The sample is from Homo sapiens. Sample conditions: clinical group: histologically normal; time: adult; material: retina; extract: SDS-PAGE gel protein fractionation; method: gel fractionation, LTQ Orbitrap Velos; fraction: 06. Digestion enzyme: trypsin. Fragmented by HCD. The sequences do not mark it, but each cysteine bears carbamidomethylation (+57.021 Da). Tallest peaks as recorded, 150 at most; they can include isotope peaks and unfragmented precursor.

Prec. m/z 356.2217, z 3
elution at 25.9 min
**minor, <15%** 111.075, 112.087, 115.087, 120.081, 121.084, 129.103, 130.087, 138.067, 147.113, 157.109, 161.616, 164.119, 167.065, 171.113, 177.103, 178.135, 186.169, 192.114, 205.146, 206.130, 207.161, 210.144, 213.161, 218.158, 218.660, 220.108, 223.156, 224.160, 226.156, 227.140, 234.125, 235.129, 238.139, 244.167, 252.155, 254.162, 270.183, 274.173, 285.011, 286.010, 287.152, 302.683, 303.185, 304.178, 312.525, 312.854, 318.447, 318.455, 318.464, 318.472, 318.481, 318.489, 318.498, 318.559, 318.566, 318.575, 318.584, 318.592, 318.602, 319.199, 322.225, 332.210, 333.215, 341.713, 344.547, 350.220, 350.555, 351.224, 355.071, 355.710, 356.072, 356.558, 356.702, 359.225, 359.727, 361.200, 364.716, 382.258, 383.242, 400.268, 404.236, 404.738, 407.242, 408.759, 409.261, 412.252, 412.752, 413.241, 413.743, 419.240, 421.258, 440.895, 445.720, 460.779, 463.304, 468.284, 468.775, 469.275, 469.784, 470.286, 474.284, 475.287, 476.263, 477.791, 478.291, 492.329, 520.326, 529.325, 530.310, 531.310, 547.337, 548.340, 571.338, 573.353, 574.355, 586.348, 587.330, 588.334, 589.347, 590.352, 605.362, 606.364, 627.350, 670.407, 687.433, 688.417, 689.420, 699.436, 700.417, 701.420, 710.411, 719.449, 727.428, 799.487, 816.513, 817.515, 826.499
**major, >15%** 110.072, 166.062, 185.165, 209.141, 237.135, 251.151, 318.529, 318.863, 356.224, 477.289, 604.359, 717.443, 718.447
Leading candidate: IHVLGFRPK
Reliability: 99%
Chemical formula: C51H83N15O10
Mass error: -1.4 ppm
Matched intensity: 75%
Bond coverage: 8 of 8
Protein: Interphotoreceptor matrix proteoglycan 1 (IMPG1, Q17R60)
Location: 283-291
Species: Homo sapiens
Stretches of unproven order: none
Fragment ions: 110.07 imm(H), 111.08 imm(H) isotope, 112.09 imm(R-NH3), 120.08 imm(F), 121.08 imm(F) isotope, 129.10 y1-H2O, 130.09 y1-NH3, 147.11 y1, 171.11 internal LG, 185.17 internal VL-CO, 186.17 internal VL-CO isotope, 209.14 internal HV-CO, 210.14 internal HV-CO isotope, 213.16 internal VL, 223.16 a2, 224.16 a2 isotope, 226.16 y2-H2O, 227.14 y2-NH3, 237.14 internal HV, 238.14 internal HV isotope, 244.17 y2, 251.15 b2, 252.16 b2 isotope, 254.16 internal RP, 270.18 internal VLG, 274.17 y4 2+, 302.68 y5 2+, 303.19 y5 2+ isotope, 304.18 internal FR, 318.53 y8 3+, 322.23 a3, 332.21 b3-H2O, 333.22 b3-H2O isotope, 350.22 b3, 351.22 b3 isotope, 356.22 prec 3+, 356.56 prec 3+ isotope, 359.23 y6 2+, 359.73 y6 2+ isotope, 361.20 internal GFR, 382.26 y3-H2O, 383.24 y3-NH3, 400.27 y3, 407.24 internal HVLG, 408.76 y7 2+, 409.26 y7 2+ isotope, 412.25 b7 2+, 412.75 b7 2+ isotope, 460.78 b8 2+, 463.30 b4, 468.78 y8-NH3 2+, 469.28 y8-NH3 2+ isotope, 474.28 internal LGFR, 475.29 internal LGFR isotope, 477.29 y8 2+, 477.79 y8 2+ isotope, 478.29 y8 2+ 2nd isotope, 492.33 a5, 520.33 b5, 529.33 y4-H2O, 530.31 y4-NH3, 531.31 y4-NH3 isotope, 547.34 y4, 548.34 y4 isotope, 587.33 y5-NH3, 588.33 y5-NH3 isotope, 604.36 y5, 605.36 y5 isotope, 606.36 y5 2nd isotope, 700.42 y6-NH3, 701.42 y6-NH3 isotope, 717.44 y6, 718.45 y6 isotope, 719.45 y6 2nd isotope, 799.49 y7-NH3, 816.51 y7, 817.52 y7 isotope